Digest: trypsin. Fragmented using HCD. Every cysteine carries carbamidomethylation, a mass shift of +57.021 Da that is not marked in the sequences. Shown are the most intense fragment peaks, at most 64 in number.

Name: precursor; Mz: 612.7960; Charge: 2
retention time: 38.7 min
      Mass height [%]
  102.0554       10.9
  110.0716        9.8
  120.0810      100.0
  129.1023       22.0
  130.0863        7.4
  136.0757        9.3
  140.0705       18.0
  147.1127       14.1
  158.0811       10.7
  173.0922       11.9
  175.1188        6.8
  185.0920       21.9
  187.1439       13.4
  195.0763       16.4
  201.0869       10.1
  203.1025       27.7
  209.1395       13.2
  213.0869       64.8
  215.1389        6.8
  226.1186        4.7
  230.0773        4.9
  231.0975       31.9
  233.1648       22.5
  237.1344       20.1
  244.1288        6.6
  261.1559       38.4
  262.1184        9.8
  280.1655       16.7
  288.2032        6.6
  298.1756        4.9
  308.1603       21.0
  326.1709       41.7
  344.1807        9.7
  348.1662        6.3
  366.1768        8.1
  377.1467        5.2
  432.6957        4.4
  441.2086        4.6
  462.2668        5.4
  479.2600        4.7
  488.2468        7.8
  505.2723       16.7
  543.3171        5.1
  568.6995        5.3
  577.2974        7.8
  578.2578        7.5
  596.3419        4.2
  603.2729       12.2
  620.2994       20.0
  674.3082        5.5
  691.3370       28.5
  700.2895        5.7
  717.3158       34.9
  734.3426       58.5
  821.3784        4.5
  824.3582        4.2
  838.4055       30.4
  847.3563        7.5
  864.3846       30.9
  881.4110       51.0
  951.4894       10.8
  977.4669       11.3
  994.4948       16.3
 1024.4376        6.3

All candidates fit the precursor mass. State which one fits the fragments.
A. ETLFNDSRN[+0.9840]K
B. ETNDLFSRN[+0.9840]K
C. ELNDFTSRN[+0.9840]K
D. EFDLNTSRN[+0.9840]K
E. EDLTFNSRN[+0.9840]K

Best fit: A
b and y ions matched to peaks: 9 for A, 4 for B, 2 for C, 2 for D and 2 for E.

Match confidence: confident
Interpreted peaks:
- 102.06: a1
- 120.08: imm(F)
- 129.10: y1-H2O
- 130.09: y1-NH3
- 147.11: y1
- 187.14: internal TL-CO
- 203.10: a2
- 213.09: b2-H2O
- 215.14: internal TL
- 230.08: internal ND
- 231.10: b2
- 244.13: y2-H2O
- 262.12: internal FN
- 326.17: b3-H2O
- 344.18: b3
- 377.15: internal FND
- 432.70: y7-NH3^2
- 441.21: y7^2
- 488.25: y4-NH3
- 505.27: y4
- 603.27: y5-NH3
- 620.30: y5
- 717.32: y6-NH3
- 734.34: y6
- 864.38: y7-NH3
- 881.41: y7
- 977.47: y8-NH3
- 994.49: y8